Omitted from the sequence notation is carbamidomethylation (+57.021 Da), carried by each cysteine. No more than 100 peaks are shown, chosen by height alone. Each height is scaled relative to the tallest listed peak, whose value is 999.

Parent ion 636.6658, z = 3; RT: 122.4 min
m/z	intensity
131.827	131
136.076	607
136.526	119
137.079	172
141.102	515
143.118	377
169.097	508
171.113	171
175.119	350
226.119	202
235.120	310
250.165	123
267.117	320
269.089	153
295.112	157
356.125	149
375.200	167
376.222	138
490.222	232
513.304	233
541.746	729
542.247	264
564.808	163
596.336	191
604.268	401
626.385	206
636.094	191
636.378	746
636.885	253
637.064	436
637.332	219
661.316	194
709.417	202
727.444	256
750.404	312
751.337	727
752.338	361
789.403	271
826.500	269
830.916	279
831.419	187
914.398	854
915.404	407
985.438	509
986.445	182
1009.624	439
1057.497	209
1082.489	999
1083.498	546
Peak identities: y1 +R (175.119) | y3 +AE (375.200) | y4 +D (490.222) | y5 +N (604.268) | y6 +F (751.337) | y7 +Y (914.398) | y8 +A (985.438) | y9 +P (1082.489) | y9++ (541.746) | b5 (513.304) | b6 +I (626.385) | b7 +T (727.444) | b8 +V (826.500) | b7-H2O (709.417) | internal PA-CO (141.102) | internal AV-CO (143.118) | internal PA (169.097) | internal AV (171.113) | Imm-Y (136.076) | Imm-Y 13C (137.079) | y9++ 13C (542.247) | y6 13C (752.338) | y7 13C (915.404) | y8 13C (986.445) | y9 13C (1083.498)
Peptide: VDKAVITVPAYFNDAER
Reliability: near certain
Other contenders: none
Elemental formula: C86H134N22O27; Calculated monoisotopic mass: 1906.9789 Da; Intensity explained: 63%; Organism: Staphylococcus aureus; Observed mass: 1906.976 Da

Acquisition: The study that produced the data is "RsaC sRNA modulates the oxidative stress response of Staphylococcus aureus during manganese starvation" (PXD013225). The sample under study is from Staphylococcus aureus. The study examines how the atypical small RNA RsaC of Staphylococcus aureus controls the oxidative stress response, manganese import and nutritional immunity. Label-free proteomics compared cytoplasmic proteins of tested strains grown for 6 h in BHI or in manganese-depleted (chelex-treated) BHI with or without added MnCl2. Cytoplasmic protein extracts from cells grown 6 h, trypsin digestion, label-free spectral count nanoLC-MS/MS (TripleTOF 5600 or Q Exactive), in triplicate. The sample: material: cytoplasmic proteins; method: label-free nanoLC-MS/MS. Proteolysis: trypsin.